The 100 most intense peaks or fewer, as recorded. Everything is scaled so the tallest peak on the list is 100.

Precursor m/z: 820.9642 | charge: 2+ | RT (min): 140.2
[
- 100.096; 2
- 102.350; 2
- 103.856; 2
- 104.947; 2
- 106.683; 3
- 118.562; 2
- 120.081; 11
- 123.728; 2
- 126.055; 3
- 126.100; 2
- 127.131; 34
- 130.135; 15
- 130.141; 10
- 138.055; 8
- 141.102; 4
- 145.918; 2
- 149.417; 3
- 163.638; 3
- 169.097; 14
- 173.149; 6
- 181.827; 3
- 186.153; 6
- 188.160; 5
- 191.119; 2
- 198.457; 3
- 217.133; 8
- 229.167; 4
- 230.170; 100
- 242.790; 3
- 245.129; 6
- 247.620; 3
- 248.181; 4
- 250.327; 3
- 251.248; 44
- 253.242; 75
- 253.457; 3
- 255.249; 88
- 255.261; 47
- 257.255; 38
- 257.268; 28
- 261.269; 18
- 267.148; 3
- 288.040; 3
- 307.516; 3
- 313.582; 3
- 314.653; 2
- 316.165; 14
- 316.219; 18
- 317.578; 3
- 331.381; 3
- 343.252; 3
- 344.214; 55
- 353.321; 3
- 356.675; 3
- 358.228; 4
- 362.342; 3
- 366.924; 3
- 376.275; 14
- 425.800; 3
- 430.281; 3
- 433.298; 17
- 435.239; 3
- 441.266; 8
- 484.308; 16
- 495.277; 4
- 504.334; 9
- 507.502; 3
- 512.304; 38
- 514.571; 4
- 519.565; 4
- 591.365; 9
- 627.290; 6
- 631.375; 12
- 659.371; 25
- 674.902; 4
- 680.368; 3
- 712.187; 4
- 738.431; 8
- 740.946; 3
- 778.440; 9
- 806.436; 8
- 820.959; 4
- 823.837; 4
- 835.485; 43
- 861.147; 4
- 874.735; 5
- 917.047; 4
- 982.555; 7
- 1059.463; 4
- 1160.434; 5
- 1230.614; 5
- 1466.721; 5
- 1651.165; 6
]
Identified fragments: 376.275 [y1], 433.298 [y2], 504.334 [y3], 591.365 [y4], 738.431 [y5], 835.485 [y6], 982.555 [y7], 344.214 [b1], 441.266 [b2], 512.304 [b3], 659.371 [b4], 806.436 [b5], 495.277 [b3-NH3], 316.219 [a1], 484.308 [a3], 631.375 [a4], 778.440 [a5], 820.959 [precursor^2], 316.165 [PAF internal], 120.081 [immonium F], 230.170 [cleaved tag], 127.131 [tag reporter], 130.135 [tag reporter], 130.141 [tag reporter]
Call: [+229.1629]-NPAFFPFSAGK[+229.1629], probability 0.99
Mods: a TMT 6/10/11-plex tag on the N-terminus and a TMT 6/10/11-plex tag on K11; Chemical formula: C74[13C]8H119N15[15N]2O18; Calculated monoisotopic mass: 1639.9128 Da; Precursor mass error: +0.6 ppm; Explained intensity: 46%; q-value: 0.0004; Order taken from the database: none

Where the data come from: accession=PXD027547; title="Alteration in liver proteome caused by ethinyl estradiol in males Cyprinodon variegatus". The analysed material came from Cyprinodon variegatus. Conditions of this sample: run type: fraction series; material: liver; sex: male; TMT mix: 5 ethinyl estradiol 100 ng/L pools and 5 solvent control (DMSO) pools; time: 7 days exposure. Digestion was done with trypsin. The experiment used LTQ Orbitrap Elite as its mass spectrometer.